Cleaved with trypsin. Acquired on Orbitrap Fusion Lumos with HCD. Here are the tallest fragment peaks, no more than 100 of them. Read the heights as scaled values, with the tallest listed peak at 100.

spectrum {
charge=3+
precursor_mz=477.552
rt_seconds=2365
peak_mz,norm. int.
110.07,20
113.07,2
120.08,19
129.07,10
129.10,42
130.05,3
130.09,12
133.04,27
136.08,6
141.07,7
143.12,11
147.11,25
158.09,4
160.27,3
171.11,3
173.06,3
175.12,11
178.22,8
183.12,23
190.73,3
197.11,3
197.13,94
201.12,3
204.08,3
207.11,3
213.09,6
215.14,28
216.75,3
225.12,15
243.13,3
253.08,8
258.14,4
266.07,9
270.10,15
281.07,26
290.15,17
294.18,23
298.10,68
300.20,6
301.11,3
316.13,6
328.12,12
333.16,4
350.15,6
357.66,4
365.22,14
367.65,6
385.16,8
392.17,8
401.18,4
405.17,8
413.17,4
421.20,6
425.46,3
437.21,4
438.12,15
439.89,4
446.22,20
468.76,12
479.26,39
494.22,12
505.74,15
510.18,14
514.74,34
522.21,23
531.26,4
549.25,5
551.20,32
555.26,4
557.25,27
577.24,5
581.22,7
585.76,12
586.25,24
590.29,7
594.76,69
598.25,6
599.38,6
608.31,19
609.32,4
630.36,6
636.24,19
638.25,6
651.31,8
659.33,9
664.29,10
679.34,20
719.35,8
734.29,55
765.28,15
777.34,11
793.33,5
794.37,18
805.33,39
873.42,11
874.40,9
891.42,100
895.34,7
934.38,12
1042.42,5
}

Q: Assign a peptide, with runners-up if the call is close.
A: ELC[Carbamidomethyl]HPDAENAFK
Probability correct: 99%

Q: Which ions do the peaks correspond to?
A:
110.07 → imm H
120.08 → imm F
129.10 → y1-H2O
130.09 → y1-NH3
133.04 → imm C(cam)
147.11 → y1
213.09 → int PD
215.14 → a2
225.12 → b2-H2O
243.13 → b2
270.10 → int C[Carbamidomethyl]H-CO
294.18 → y2
298.10 → int C[Carbamidomethyl]H
333.16 → int NAF
350.15 → int HPD
365.22 → y3
367.65 → b6-H2O^2+
413.17 → int PDAE
437.21 → y8-H2O^2+
446.22 → y8^2+
479.26 → y4
505.74 → y9-H2O^2+
510.18 → int C[Carbamidomethyl]HPD
514.74 → y9^2+
522.21 → b4-H2O
585.76 → y10-H2O^2+
586.25 → y10-NH3^2+
590.29 → y5-H2O
594.76 → y10^2+
598.25 → int PDAENA
608.31 → y5
679.34 → y6
734.29 → b6-H2O
777.34 → y7-NH3
794.37 → y7
805.33 → b7-H2O
873.42 → y8-H2O
874.40 → y8-NH3
891.42 → y8
934.38 → b8-H2O

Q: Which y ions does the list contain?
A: y1, y2, y3, y4, y5, y6, y7, y8, y9 and y10.

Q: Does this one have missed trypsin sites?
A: There are none.